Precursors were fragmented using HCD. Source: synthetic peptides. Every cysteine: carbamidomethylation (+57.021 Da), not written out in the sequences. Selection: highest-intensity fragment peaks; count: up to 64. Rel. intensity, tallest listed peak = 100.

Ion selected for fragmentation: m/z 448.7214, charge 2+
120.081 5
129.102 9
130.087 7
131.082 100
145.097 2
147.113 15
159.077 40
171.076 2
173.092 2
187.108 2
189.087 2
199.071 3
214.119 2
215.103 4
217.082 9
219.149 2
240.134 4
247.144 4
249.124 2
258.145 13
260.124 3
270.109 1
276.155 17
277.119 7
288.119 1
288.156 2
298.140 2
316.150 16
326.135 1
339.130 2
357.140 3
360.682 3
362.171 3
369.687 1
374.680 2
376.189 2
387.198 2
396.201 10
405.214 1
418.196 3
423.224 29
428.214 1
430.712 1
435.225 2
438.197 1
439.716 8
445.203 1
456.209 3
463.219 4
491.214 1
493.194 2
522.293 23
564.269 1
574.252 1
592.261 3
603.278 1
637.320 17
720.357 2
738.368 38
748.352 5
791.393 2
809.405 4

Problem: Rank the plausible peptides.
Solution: SATDVFEK (very strong)

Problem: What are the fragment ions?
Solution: 147.113 = y1; 276.155 = y2; 423.224 = y3; 522.293 = y4; 637.320 = y5; 738.368 = y6; 369.687 = y6++; 809.405 = y7; 159.077 = b2; 260.124 = b3; 129.102 = y1-H2O; 130.087 = y1-NH3; 258.145 = y2-H2O; 405.214 = y3-H2O; 720.357 = y6-H2O; 360.682 = y6-H2O++; 791.393 = y7-H2O; 396.201 = y7-H2O++; 357.140 = b4-H2O; 456.209 = b5-H2O; 603.278 = b6-H2O; 131.082 = a2; 439.716 = precursor-H2O++; 145.097 = int. AT-CO; 173.092 = int. AT; 187.108 = int. DV-CO; 189.087 = int. TD-CO; 199.071 = int. TD-H2O; 215.103 = int. DV; 217.082 = int. TD; 219.149 = int. VF-CO; 247.144 = int. VF; 249.124 = int. FE-CO; 270.109 = int. ATD-H2O; 277.119 = int. FE; 288.119 = int. ATD; 298.140 = int. TDV-H2O; 316.150 = int. TDV; 362.171 = int. DVF; 376.189 = int. VFE; 463.219 = int. TDVF; 491.214 = int. DVFE; 120.081 = immonium F

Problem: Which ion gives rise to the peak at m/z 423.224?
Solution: It is y3 at m/z 423.224: the last 3 residues (FEK), charge 1+.

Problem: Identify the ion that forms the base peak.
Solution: m/z 131.082 is a2: the first 2 residues (SA), charge 1+, minus CO.